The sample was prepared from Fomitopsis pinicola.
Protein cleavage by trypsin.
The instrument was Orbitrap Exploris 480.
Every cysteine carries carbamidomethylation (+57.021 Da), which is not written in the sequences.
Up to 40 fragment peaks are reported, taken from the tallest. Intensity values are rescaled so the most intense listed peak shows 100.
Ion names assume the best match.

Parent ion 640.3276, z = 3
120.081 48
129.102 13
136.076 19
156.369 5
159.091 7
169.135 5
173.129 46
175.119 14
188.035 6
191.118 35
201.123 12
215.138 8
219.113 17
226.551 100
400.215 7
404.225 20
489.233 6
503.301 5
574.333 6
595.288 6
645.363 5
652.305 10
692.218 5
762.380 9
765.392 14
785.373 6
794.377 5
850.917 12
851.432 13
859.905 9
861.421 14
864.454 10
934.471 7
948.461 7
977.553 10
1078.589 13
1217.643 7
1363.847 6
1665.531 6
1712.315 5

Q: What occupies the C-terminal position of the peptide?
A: R, arginine.

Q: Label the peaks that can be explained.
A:
175.119	y1 +R
489.233	y4 +NAE
652.305	y5 +Y
765.392	y6 +L
864.454	y7 +V
977.553	y8 +L
1078.589	y9 +T
794.377	y14^2
850.917	y15^2 +L
219.113	b2 +AF
785.373	y14-18^2
191.118	a2
120.081	imm(F)
136.076	imm(Y)

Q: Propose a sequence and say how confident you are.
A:
1) AFLEDGAHTLVLYNAER [very high, 99%]